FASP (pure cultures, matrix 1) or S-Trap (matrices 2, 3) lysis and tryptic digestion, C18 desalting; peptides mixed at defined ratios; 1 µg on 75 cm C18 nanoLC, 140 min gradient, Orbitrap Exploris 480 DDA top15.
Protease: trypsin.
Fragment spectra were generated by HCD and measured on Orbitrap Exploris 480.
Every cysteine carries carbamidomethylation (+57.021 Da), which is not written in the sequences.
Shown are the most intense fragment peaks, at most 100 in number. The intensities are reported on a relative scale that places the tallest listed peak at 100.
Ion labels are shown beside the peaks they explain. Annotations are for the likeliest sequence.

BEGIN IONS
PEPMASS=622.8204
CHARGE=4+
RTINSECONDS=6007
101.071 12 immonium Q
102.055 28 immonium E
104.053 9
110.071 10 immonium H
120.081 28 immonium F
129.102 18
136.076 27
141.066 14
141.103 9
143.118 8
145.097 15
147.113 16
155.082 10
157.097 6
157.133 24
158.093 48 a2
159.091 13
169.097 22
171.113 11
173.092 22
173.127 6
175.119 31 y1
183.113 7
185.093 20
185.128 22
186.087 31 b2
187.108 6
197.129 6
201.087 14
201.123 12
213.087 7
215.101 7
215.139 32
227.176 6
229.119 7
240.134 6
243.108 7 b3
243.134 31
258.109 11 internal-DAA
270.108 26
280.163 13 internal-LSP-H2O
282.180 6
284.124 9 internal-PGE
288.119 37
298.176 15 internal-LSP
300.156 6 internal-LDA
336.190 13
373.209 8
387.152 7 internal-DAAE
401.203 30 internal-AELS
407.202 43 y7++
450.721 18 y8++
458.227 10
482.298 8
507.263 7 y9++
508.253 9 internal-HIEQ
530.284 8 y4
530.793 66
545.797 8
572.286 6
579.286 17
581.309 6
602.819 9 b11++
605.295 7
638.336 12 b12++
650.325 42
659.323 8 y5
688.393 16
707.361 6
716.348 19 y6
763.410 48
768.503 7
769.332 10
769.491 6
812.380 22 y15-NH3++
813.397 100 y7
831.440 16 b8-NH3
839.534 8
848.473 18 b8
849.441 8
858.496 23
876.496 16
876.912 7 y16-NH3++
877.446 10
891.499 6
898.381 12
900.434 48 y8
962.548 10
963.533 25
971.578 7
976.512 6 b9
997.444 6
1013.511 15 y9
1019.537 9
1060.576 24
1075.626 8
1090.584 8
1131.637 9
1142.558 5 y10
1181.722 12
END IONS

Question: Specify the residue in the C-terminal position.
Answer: Arginine, written R.

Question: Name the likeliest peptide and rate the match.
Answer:
- NAGLIHIEQLDAAELSPGEFAHR (prob. 99%)

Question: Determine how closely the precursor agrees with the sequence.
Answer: That is an error of +0.7 ppm, since the calculated m/z is 622.8199.

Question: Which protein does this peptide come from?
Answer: non-specific serine/threonine protein kinase (RL2732, Q1MFQ3, Rhizobium johnstonii), residues 329 to 351.

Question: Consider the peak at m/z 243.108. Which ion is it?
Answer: That's b3 at m/z 243.108, in other words the first 3 residues (NAG), charge 1+.